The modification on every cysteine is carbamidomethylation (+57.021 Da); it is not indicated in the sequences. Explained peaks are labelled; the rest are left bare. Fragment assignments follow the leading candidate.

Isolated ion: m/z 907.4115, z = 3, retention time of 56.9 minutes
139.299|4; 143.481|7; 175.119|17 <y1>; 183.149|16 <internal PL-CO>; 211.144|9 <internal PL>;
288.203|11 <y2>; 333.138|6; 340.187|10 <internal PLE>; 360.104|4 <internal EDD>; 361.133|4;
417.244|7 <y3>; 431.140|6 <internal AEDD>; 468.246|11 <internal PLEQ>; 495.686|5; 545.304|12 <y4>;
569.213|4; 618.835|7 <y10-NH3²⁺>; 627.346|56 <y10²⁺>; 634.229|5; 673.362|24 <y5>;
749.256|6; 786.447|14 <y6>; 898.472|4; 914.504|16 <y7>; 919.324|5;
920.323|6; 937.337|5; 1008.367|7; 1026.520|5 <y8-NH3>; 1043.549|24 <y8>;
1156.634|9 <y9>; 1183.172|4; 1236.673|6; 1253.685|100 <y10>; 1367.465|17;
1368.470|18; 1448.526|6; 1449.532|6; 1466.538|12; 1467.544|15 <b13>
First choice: (me2)-M(ox)WSGEDSTAEDDVPLEQIQQEIR, probability 75%; (me2)-MW(ox)SGEDSTAEDDVPLEQIQQEIR, probability 10%
Observed mass: 2719.213 Da

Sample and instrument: Sample organism: Caenorhabditis elegans. Sample conditions: treatment: BS3 cross-linking; dose: 0.5 mM BS3; extract: in-gel trypsin digest of cross-linked bands. The digestion used trypsin. What were the spectra measured on? Orbitrap Ascend.